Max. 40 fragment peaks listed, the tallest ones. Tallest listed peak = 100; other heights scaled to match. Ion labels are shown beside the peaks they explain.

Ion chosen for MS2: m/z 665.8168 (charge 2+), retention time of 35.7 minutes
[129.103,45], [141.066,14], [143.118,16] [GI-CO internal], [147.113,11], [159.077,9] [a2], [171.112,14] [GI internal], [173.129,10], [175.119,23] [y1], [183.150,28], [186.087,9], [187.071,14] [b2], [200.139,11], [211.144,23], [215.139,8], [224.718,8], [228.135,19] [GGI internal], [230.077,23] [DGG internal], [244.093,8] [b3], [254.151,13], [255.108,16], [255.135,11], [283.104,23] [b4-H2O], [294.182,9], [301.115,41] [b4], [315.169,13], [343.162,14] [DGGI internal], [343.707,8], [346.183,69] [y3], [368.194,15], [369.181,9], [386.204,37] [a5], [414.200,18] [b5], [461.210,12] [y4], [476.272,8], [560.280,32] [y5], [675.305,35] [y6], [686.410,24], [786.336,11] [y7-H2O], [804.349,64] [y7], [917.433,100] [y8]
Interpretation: ADGGIIEDVDGNR
Estimated confidence: near certain
Error: +2.2 ppm | Share of listed intensity explained: 66% | Backbone bonds with an ion: 10 of 12 | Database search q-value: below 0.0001 | Neutral mass: 1329.619 Da | Stretches of unproven order: A1-D2, G11-N12

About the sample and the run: Species of origin: Streptomyces peucetius subsp. caesius. The sample was digested using trypsin. MS instrument: Q Exactive HF | fragmentation: HCD.